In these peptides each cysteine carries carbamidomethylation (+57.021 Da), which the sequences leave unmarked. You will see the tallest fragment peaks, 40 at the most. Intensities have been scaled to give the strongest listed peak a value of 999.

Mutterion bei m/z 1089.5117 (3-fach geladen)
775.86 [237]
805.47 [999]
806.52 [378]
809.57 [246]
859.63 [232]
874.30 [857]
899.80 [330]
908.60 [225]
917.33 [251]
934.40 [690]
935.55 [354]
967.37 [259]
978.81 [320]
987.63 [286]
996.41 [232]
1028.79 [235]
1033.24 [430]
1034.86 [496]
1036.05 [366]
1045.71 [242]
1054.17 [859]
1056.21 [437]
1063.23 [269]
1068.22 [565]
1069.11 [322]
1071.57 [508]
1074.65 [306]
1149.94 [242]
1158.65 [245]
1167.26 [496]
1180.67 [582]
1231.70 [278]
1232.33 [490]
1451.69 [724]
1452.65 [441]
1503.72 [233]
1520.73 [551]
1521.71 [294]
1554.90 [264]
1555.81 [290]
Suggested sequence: LQDYGFHSPTTSWPVVGTLM[+15.9949]VEPTESEDK
Estimated confidence: high
Next best: nothing close
Molecular formula: C145H216N34O50S
Monoisotopic mass: 3265.5125 Da
Precursor mass error: +0.2 ppm
Explained intensity: 55%
Cleavages seen: 11 of 28
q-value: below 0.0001
Measured neutral mass: 3265.513 Da
Order taken from the database: L1-P9, T10-S12, G17-T18, P23-K29
Peak annotations:
| m/z | ion |
|---|---|
| 775.86 | y14++ |
| 805.47 | y7 |
| 806.52 | y7 13C |
| 809.57 | b14++ |
| 874.30 | y16++ |
| 908.60 | b16++ |
| 917.33 | y8-NH3 |
| 934.40 | y8 |
| 935.55 | y8 13C |
| 967.37 | y17++ |
| 987.63 | b18++ |
| 1033.24 | y9 |
| 1045.71 | b9 |
| 1167.26 | b21++ |
| 1180.67 | y10 |
| 1231.70 | b22++ |
| 1451.69 | y13 |
| 1452.65 | y13 13C |
| 1520.73 | b13 |
| 1521.71 | b13 13C |

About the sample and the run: The sample analysed here came from Magallana gigas. Sample conditions: material: gill mitochondria; extract: phosphoprotein-enriched mitochondrial proteins. The proteins underwent trypsin digestion. Fragment masses are of low resolution, good to about 0.5 m/z.